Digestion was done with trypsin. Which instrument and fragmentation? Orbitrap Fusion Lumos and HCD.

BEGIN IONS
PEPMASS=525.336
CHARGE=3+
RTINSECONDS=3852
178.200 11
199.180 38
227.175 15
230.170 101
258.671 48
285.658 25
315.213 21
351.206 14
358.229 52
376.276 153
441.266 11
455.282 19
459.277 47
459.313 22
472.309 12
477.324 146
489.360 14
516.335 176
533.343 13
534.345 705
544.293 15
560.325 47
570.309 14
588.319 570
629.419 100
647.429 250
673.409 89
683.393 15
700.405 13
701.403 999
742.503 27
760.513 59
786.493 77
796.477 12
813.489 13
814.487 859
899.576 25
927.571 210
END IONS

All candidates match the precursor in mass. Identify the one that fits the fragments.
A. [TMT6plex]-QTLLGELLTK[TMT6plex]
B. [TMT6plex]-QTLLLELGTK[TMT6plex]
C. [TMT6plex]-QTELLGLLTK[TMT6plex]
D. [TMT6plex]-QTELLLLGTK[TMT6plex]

[TMT6plex]-QTELLLLGTK[TMT6plex], candidate D.

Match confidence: 0.99
Fragment matches: 199.180 (LL-CO internal) | 227.175 (LL internal) | 230.170 (tag ion) | 258.671 (y3-H2O^2) | 315.213 (y4-H2O^2) | 358.229 (b1) | 376.276 (y1) | 441.266 (b2-H2O) | 459.277 (b2) | 459.313 (y2-H2O) | 477.324 (y2) | 516.335 (y3-H2O) | 534.345 (y3) | 560.325 (a3) | 570.309 (b3-H2O) | 588.319 (b3) | 629.419 (y4-H2O) | 647.429 (y4) | 673.409 (a4) | 683.393 (b4-H2O) | 701.403 (b4) | 742.503 (y5-H2O) | 760.513 (y5) | 786.493 (a5) | 796.477 (b5-H2O) | 814.487 (b5) | 899.576 (a6) | 927.571 (b6)